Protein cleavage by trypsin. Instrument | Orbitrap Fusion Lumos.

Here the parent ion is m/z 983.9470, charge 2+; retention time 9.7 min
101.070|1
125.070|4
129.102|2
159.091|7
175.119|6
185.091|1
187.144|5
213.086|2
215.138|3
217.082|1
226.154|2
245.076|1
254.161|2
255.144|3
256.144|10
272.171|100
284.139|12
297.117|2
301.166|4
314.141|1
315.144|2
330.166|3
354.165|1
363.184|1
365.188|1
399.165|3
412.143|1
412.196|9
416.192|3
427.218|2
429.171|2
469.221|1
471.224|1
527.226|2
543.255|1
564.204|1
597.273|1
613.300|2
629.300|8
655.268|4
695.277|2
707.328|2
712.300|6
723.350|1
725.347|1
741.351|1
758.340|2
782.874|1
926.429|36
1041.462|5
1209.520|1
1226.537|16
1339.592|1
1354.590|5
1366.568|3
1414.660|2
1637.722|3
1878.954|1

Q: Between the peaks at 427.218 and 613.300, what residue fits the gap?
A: The interval measures 186.082 and matches tryptophan (W), residue mass 186.079.

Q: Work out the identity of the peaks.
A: y1 = 175.119, y2 = 272.171, y6 = 629.300, y7 = 758.340, y12 = 1226.537, y13 = 1354.590, y15 = 1637.722, b2 = 215.138, b3 = 330.166, b4 = 427.218, b5 = 613.300, b6 = 741.351, b8 = 926.429, b9 = 1041.462, y2-H2O = 254.161, y2-NH3 = 255.144, y12-NH3 = 1209.520, b6-H2O = 723.350, a2 = 187.144, DP-CO internal = 185.091, DP internal = 213.086, PW-CO internal = 256.144, PW internal = 284.139, WQ internal = 315.144, DPW internal = 399.165, PWQ internal = 412.196, QGQD internal = 429.171, PWQG internal = 469.221, DPWQ internal = 527.226, PWQGQ internal = 597.273, PWQGQD internal = 712.300, imm(Q) = 101.070, imm(W) = 159.091

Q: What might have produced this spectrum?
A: TLDPWQGQDPAEGGQDPR (prob. 99%)

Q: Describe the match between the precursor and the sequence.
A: By calculation the m/z is 983.9481, which means an error of -1.1 ppm.